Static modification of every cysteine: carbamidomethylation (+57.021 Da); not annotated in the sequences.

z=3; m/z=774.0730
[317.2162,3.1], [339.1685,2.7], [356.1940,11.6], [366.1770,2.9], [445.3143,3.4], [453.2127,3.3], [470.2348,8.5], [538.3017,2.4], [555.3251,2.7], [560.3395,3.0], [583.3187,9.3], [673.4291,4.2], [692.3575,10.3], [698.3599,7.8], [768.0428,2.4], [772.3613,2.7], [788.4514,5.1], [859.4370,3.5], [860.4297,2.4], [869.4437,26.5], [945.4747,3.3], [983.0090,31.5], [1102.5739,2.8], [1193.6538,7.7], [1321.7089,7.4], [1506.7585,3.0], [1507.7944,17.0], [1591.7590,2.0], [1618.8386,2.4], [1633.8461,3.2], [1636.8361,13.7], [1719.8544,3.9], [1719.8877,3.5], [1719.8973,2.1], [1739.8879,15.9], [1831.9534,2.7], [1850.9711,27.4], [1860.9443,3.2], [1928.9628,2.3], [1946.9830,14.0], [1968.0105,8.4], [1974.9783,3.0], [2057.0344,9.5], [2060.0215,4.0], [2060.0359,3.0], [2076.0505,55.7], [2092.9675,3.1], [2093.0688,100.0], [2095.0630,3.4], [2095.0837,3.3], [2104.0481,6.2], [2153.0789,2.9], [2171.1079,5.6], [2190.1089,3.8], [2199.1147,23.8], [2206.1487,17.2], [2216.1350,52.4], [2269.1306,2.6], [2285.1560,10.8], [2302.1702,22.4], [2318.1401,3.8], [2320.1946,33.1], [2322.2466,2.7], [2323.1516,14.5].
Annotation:
2093.07 → y17
2076.05 → y17-NH3
2320.19 → precursor
983.01 → y16^2
1850.97 → y15
869.44 → y14^2
2206.15 → y18
1507.79 → y12
1946.98 → y16-H2O
1636.84 → y13
356.19 → b3
583.32 → b5
470.23 → b4
698.36 → y17^3
1193.65 → y10
1321.71 → y11
788.45 → y7
673.43 → y6
1719.85 → y14-H2O
445.31 → y4
453.21 → b4-NH3
317.22 → y3
560.34 → y5
339.17 → b3-NH3
555.33 → a5
860.43 → y14-H2O^2
1618.84 → y13-H2O
Top hit: NLQNITEWQYNKDLDKIGK
Probability: 99%
Modifications: none; Matched intensity: 62%; Backbone bonds with an ion: 14 of 18; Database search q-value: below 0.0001; Order not shown by the fragments: Y10-K12, I17-K19

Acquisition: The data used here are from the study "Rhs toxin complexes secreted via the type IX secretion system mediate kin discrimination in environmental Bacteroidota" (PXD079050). The sample under study is from Chryseobacterium nematophagum. Sample details: material: culture supernatant (secreted proteins); time: overnight culture; extract: TCA precipitation. Enzyme used for proteolysis: trypsin. Instrument: timsTOF HT.